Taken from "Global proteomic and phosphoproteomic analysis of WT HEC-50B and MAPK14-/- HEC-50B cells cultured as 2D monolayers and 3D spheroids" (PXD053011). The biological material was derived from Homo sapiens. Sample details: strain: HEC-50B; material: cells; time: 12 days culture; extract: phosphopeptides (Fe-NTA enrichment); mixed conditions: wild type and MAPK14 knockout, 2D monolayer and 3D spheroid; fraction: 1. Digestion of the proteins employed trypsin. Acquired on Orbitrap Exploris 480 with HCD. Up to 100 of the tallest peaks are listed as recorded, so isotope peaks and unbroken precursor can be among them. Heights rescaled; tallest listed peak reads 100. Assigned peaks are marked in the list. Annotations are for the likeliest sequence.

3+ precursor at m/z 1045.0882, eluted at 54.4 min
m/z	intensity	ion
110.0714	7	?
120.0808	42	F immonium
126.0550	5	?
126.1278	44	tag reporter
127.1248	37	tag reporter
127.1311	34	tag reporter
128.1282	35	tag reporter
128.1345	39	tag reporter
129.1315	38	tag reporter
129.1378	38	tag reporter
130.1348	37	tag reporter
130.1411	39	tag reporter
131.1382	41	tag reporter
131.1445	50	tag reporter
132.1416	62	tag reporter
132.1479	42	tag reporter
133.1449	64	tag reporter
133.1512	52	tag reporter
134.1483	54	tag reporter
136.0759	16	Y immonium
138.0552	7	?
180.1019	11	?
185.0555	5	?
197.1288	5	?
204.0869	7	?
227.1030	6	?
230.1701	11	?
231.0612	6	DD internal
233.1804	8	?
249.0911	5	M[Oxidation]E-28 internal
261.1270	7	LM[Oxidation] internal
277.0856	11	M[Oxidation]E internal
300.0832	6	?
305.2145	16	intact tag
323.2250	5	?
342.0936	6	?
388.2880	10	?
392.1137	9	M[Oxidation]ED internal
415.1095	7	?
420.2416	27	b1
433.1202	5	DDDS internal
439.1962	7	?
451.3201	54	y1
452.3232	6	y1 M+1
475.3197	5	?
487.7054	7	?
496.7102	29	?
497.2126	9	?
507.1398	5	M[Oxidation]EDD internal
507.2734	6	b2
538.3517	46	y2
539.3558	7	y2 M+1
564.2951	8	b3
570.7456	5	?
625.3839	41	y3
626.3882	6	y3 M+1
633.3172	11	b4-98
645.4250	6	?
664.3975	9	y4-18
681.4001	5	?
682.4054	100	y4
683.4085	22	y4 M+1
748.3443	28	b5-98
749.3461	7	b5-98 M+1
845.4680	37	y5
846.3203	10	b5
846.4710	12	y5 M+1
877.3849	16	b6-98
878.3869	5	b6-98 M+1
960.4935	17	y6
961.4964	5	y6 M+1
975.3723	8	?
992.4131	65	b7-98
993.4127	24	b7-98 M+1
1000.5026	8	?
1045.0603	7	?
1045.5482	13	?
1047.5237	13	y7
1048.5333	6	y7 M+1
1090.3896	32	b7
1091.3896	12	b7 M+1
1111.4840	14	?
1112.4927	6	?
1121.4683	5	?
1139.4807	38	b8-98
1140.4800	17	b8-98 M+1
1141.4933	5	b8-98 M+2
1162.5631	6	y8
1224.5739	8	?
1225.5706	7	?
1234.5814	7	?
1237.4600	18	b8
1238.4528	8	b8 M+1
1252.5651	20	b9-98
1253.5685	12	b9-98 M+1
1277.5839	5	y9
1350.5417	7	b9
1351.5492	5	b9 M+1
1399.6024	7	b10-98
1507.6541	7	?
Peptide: [TMTpro]-DSGS[Phospho]DEDFLM[Oxidation]EDDDDSDYGSSK[TMTpro]
Match confidence: 99%
Modifications: a TMTpro tag on the N-terminus, phosphorylation on S4, oxidation on M10 and a TMTpro tag on K22; Intensity explained: 86%; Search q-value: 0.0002; Protein match: Nuclear ubiquitous casein and cyclin-dependent kinase substrate 1 (NUCKS1, Q9H1E3); Position in protein: 129-150; Species: Homo sapiens